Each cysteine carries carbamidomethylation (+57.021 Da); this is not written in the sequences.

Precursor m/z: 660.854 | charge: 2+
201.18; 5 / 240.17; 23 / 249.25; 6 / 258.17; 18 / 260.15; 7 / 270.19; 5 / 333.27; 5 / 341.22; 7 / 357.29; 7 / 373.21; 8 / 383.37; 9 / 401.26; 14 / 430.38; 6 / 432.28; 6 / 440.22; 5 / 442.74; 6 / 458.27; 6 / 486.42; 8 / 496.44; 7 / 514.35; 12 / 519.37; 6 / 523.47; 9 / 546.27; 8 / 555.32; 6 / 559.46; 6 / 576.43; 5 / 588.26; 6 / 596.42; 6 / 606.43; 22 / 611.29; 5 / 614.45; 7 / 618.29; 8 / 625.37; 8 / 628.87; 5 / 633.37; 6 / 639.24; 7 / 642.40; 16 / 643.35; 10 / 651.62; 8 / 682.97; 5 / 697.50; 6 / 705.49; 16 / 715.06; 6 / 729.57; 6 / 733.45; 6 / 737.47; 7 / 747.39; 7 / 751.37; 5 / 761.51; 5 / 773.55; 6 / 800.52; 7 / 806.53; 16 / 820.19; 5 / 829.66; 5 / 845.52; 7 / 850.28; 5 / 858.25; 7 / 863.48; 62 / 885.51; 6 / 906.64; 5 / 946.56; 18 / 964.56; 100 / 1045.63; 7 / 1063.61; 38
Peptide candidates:
  GSIVTGTVSSVDAK: 0.99
Modifications: none
Chemical formula: C55H97N15O22
Calculated mass: 1319.6933 Da
Explained intensity: 57%
Backbone bonds with an ion: 9 of 13
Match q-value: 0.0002
Order not shown by the fragments: G1-I3, D12-K14
Assigned peaks:
964.56: y10
863.48: y9
1063.61: y11
240.17: b3-18
606.43: y6
946.56: y10-18
258.17: b3
705.49: y7
806.53: y8
523.47: y11-18^2
1045.63: y11-18
845.52: y9-18
357.29: b4
432.28: y4
458.27: b5
697.50: b8-18
430.38: a5
519.37: y5
440.22: b5-18
333.27: y3
201.18: y2-17

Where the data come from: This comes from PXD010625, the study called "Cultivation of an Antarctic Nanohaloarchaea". Sample conditions: run type: fraction series; organism: Candidatus Nanohaloarchaeum antarcticus with Halorubrum lacusprofundi (enrichment co-culture); material: cells (whole cell protein extract); extract: SDS-PAGE gel slice, in-gel trypsin digest; fraction: gel slice 95-175 kDa. Digestion protease: trypsin. The instrument was Orbitrap Fusion Lumos. Fragments were measured at unit resolution, so match them within 0.5 m/z.